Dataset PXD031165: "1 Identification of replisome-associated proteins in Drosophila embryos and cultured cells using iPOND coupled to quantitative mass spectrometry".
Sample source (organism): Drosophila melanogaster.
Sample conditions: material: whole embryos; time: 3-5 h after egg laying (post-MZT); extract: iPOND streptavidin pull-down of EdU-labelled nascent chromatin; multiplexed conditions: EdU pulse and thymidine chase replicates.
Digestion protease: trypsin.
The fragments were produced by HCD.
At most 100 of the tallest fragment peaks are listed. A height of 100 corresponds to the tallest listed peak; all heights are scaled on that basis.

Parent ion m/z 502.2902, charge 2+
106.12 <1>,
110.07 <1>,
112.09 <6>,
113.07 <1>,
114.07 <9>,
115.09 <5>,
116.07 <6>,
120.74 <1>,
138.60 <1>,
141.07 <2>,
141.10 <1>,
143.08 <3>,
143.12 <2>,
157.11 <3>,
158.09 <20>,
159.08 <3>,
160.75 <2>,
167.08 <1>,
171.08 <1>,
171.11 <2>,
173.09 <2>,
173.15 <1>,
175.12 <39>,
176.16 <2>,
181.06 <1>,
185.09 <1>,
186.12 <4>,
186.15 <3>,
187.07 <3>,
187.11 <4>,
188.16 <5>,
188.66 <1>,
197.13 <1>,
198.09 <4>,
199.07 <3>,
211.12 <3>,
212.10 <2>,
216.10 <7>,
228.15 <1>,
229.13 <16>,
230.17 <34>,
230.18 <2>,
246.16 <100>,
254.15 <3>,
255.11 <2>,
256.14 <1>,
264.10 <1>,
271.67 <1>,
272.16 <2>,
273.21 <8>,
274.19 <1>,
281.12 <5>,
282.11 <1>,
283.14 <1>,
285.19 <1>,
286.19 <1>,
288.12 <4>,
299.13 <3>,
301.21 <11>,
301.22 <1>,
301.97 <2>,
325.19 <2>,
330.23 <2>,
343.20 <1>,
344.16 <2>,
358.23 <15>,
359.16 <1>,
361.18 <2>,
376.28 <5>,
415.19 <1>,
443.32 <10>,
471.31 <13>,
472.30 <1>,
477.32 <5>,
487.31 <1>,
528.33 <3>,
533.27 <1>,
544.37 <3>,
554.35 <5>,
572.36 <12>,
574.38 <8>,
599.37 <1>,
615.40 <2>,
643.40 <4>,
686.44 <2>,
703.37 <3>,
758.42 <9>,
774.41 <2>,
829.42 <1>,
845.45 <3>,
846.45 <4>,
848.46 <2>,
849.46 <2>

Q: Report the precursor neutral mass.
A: Neutral mass = 2 × (m/z − 1.00728) = 1002.566 Da.

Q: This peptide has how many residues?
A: Number of residues: 8.

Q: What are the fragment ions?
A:
175.12: y1+ +R
246.16: y2+ +A
361.18: y3+ +D
533.27: y5+ +TA
703.37: y7+ +GL
301.21: b1+ +(tmt)-A
358.23: b2+ +G
471.31: b3+ +L
572.36: b4+ +T
643.40: b5+ +A
758.42: b6+ +D
157.11: y1-H2O+
158.09: y1-NH3+
228.15: y2-H2O+
229.13: y2-NH3+
344.16: y3-NH3+
415.19: y4-NH3+
554.35: b4-H2O+
273.21: a1+
330.23: a2+
443.32: a3+
544.37: a4+
615.40: a5+
143.12: internal GL-CO
159.08: internal AD-CO
171.11: internal GL
173.09: internal TA
187.07: internal AD
254.15: internal GLT-H2O
272.16: internal GLT
288.12: internal TAD
343.20: internal GLTA
359.16: internal TADA
112.09: R-NH3 immonium
230.17: intact tag

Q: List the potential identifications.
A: (tmt)-AGLTADAR [confident]

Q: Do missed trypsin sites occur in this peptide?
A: No missed cleavages.

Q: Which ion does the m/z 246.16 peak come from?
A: The signal at m/z 246.16 is annotated y2+: the last 2 residues (AR), charge 1+.

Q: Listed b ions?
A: b1, b2, b3, b4, b5 and b6.